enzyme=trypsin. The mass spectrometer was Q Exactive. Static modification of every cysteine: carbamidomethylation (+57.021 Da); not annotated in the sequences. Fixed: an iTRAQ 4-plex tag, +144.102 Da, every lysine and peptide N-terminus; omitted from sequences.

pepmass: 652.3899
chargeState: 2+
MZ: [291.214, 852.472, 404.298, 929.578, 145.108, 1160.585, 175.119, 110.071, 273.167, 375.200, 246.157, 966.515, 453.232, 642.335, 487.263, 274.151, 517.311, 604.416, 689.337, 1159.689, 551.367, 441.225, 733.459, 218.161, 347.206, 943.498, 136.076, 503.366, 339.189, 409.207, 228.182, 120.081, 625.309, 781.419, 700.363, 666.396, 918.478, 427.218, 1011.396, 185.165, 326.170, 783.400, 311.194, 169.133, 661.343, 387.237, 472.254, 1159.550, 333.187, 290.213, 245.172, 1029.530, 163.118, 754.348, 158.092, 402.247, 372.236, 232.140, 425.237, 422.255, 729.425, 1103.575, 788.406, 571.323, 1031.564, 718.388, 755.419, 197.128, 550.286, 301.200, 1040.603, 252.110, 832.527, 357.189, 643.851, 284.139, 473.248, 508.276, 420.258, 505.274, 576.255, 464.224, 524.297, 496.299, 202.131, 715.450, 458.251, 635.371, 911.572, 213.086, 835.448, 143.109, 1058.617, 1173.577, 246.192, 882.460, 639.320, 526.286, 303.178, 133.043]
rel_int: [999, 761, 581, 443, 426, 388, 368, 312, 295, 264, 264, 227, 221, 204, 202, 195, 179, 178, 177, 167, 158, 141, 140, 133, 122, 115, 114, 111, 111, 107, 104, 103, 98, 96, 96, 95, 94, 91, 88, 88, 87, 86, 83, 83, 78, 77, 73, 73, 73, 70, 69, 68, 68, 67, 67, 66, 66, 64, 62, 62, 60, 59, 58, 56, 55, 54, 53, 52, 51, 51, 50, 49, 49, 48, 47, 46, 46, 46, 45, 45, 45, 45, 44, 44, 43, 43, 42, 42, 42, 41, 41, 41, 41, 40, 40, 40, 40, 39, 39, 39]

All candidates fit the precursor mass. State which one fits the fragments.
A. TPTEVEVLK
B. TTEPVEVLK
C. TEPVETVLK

Chosen: C (TEPVETVLK). Matches among the b and y ions: 5 for A, 6 for B and 13 for C.

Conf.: 0.99
Annotation: cleaved tag (145.108) | a1 (218.161) | b1 (246.157) | y1 (291.214) | internal EPV (326.170) | a2 (347.206) | b2-H2O (357.189) | b2 (375.200) | y2 (404.298) | internal PVET (427.218) | b3 (472.254) | y3 (503.366) | internal PVETV (526.286) | b4 (571.323) | y4 (604.416) | b5 (700.363) | y5-H2O (715.450) | y5 (733.459) | b6-H2O (783.400) | y6 (832.527) | b7-H2O (882.460) | y7-H2O (911.572) | y7 (929.578) | y8-H2O (1040.603) | y8 (1058.617)